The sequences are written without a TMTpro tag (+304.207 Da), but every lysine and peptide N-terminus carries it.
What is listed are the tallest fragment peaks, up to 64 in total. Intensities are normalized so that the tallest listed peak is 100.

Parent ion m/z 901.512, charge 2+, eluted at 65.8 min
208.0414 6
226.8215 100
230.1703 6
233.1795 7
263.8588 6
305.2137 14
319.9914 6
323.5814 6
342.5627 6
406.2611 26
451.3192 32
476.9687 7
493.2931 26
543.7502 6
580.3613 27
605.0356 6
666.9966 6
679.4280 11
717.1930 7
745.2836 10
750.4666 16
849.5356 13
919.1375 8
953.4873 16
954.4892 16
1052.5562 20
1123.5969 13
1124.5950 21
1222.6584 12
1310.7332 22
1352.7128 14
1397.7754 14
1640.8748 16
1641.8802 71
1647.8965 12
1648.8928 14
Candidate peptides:
1. TSPSFEVAVEK | 99%
Chemical formula: C69[13C]14H134N14[15N]4O25
Theoretical neutral mass: 1801.0119 Da
Bonds covered: 7 of 10
From protein: Lon protease 2 (lon2, Q6MGP8)
Protein positions: 109-119
Taxon: Bdellovibrio bacteriovorus
Precursor neutral mass: 1801.009 Da
Annotated peaks:
ion	m/z
y1	451.32
y2	580.36
b1	406.26
b2	493.29
b7	1052.56
b6 13C	954.49
y4	750.47
b6	953.49
intact tag	305.21
b8	1123.60
y5	849.54
b9	1222.66
y3	679.43

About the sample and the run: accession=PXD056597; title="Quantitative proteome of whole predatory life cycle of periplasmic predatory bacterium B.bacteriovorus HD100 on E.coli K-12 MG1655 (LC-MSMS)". The sample comes from Bdellovibrio bacteriovorus HD100. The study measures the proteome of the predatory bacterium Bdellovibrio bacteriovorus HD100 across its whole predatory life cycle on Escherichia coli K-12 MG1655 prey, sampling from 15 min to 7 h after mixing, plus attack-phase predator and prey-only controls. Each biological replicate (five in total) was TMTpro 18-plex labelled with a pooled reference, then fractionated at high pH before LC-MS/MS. Sample details: strain: HD100 and K-12 MG1655; material: cell pellet; genotype: wild type; medium: Ca/HEPES buffer. The protease here was trypsin. Recorded on Orbitrap Fusion Lumos.